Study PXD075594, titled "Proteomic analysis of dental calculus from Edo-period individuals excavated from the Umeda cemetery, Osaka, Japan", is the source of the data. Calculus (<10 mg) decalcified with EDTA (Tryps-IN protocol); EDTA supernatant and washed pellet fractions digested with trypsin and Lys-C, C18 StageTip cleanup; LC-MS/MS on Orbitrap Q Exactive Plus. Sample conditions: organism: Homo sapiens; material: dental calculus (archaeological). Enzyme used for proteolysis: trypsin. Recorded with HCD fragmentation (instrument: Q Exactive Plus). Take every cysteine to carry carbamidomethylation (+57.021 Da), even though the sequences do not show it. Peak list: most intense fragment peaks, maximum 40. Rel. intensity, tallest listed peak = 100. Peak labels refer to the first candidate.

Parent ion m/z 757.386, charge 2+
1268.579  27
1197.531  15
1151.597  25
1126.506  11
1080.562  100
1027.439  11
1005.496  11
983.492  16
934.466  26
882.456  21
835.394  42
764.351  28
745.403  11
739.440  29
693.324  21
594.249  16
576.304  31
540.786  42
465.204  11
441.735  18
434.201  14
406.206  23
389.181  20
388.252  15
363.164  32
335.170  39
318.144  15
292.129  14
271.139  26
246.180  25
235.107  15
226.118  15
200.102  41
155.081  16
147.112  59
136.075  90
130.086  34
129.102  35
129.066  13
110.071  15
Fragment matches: 110.07 is immonium H; 129.07 is b2; 129.10 is y1-H2O; 130.09 is y1-NH3; 136.08 is immonium Y; 147.11 is y1; 200.10 is b3; 235.11 is int(AY); 246.18 is y2; 292.13 is int(GAY); 335.17 is a4; 363.16 is b4; 388.25 is y4; 406.21 is a5; 434.20 is b5; 441.74 is y8²⁺; 465.20 is int(PTHE); 540.79 is y10²⁺; 576.30 is y11²⁺; 594.25 is int(PTHEE); 745.40 is y7; 882.46 is y8; 1027.44 is b10; 1080.56 is y10; 1126.51 is b11; 1151.60 is y11; 1197.53 is b12; 1268.58 is b13
Best candidate: AGAYAPTHEEVAAVK
P(correct): 0.99
Calculated monoisotopic mass: 1512.7573 Da
Backbone bonds with an ion: 11 of 14
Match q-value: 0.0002
Measured neutral mass: 1512.757 Da